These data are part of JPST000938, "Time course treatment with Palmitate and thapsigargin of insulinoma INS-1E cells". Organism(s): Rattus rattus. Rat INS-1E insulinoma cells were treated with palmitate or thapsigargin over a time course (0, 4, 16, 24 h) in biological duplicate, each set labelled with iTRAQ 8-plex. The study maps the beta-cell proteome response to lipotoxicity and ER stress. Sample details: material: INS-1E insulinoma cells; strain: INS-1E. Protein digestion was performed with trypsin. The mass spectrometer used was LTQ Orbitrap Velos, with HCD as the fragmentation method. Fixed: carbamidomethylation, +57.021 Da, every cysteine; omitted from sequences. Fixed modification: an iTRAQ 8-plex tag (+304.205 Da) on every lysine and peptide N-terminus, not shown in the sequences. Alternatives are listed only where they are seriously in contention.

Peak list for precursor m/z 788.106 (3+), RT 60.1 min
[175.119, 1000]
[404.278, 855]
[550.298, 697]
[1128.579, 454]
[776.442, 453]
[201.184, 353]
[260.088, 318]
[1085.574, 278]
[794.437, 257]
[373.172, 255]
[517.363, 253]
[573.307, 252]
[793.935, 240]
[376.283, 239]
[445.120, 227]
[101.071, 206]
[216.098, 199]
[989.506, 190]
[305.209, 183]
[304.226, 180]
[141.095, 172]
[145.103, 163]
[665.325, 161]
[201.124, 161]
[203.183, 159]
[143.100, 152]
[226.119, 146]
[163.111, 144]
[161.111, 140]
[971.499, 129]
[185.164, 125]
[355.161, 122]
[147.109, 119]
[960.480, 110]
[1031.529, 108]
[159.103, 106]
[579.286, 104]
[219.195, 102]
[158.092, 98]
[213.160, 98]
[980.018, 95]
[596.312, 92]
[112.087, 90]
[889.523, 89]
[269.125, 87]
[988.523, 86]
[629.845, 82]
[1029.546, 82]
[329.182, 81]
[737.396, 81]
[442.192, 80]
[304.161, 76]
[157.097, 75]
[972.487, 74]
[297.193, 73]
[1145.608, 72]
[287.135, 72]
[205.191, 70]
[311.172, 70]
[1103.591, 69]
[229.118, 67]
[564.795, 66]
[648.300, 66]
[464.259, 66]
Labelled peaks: 175.12 (y1) | 404.28 (b1) | 550.30 (y4) | 1128.58 (y10-NH3) | 776.44 (b5) | 260.09 (internal SGD) | 794.44 (y14^2+ 13C) | 373.17 (internal LSGD) | 517.36 (b2) | 573.31 (y10^2+) | 793.94 (y14^2+) | 376.28 (a1) | 101.07 (Q immonium) | 216.10 (internal SQ) | 305.21 (cleaved tag) | 665.33 (y5) | 201.12 (internal LS) | 226.12 (internal PAG) | 971.50 (y18-NH3^2+) | 960.48 (y8-NH3) | 1031.53 (y9-NH3) | 158.09 (y1-NH3) | 980.02 (y18^2+) | 596.31 (internal PAGVRD) | 112.09 (R-NH3 immonium) | 889.52 (b6) | 629.85 (y11^2+) | 329.18 (internal LSQ) | 737.40 (y13^2+) | 304.16 (y2) | 157.10 (internal GV) | 1145.61 (y10) | 287.14 (y2-NH3) | 311.17 (internal LSQ-H2O) | 229.12 (internal DL) | 564.80 (y10-NH3^2+) | 648.30 (y5-NH3)
ID: VLSGDLSQLPAGVRDFVER
Assignment confidence: 99%
Calculated mass: 2361.2959 Da | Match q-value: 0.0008 | Neutral mass: 2361.296 Da